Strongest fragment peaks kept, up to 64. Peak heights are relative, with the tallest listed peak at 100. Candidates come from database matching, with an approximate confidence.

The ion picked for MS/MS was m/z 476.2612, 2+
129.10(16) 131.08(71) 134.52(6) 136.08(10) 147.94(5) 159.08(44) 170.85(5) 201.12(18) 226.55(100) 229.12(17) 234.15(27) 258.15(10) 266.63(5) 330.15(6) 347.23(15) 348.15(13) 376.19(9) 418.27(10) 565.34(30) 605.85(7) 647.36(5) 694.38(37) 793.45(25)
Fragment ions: y(2) +SK = 234.15 | y(3) +L = 347.23 | y(4) +A = 418.27 | y(5) +F = 565.34 | y(6) +E = 694.38 | y(7) +V = 793.45 | b(2) +SA = 159.08 | b(3) +V = 258.15 | y(1)-H2O = 129.10 | y(4)-NH3++ = 201.12 | a(2) = 131.08 | int. VE = 229.12 | int. EFA = 348.15 | int. VEF = 376.19
Matches:
#1 SAVEFALSK [firm]
Formula: C43H70N10O14
Bond coverage: 6 of 8
Protein's organism: Fervidobacterium gondwanense
Neutral mass: 950.508 Da

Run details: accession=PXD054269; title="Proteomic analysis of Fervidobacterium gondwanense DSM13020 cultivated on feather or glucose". The sample under study is from Fervidobacterium gondwanense DSM 13020. The sample: strain: DSM 13020; genome: CP126501. Digestion enzyme: trypsin. Mass spectrometer used: Orbitrap Exploris 480.